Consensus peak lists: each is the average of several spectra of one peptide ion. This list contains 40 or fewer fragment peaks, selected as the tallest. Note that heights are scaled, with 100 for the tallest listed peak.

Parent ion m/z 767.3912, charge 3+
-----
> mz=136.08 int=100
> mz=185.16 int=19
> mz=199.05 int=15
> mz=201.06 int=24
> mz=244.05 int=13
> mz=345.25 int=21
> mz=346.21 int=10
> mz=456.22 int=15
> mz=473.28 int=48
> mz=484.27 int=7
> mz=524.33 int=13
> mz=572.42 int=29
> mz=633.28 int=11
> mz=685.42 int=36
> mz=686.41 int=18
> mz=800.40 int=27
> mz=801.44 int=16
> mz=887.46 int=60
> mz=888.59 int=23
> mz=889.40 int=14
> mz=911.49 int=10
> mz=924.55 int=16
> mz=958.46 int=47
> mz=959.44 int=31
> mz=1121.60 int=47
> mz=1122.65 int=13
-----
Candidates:
- GVVTNVDYMSIYASDLVQAVR	fairly high, 90%
Mods: none
Formula: C101H162N26O33S
Calculated mass: 2299.1518 Da
Intensity explained: 78%
Cleavages seen: 8 of 20
Matched peaks:
-----
> mz=136.08 int=100 <imm. Y>
> mz=185.16 int=19 <n/a>
> mz=199.05 int=15 <n/a>
> mz=201.06 int=24 <n/a>
> mz=244.05 int=13 <n/a>
> mz=345.25 int=21 <y3>
> mz=346.21 int=10 <n/a>
> mz=456.22 int=15 <y4-17>
> mz=473.28 int=48 <y4>
> mz=484.27 int=7 <n/a>
> mz=524.33 int=13 <n/a>
> mz=572.42 int=29 <y5>
> mz=633.28 int=11 <n/a>
> mz=685.42 int=36 <y6>
> mz=686.41 int=18 <y6 13C>
> mz=800.40 int=27 <y7>
> mz=801.44 int=16 <y7 13C>
> mz=887.46 int=60 <y8>
> mz=888.59 int=23 <y8 13C>
> mz=889.40 int=14 <n/a>
> mz=911.49 int=10 <n/a>
> mz=924.55 int=16 <n/a>
> mz=958.46 int=47 <y9>
> mz=959.44 int=31 <y9 13C>
> mz=1121.60 int=47 <y10>
> mz=1122.65 int=13 <y10 13C>
-----

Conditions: The sample derives from Zea mays. The peptide ions were fragmented by HCD. Fragments were measured at unit resolution, so match them within 0.5 m/z.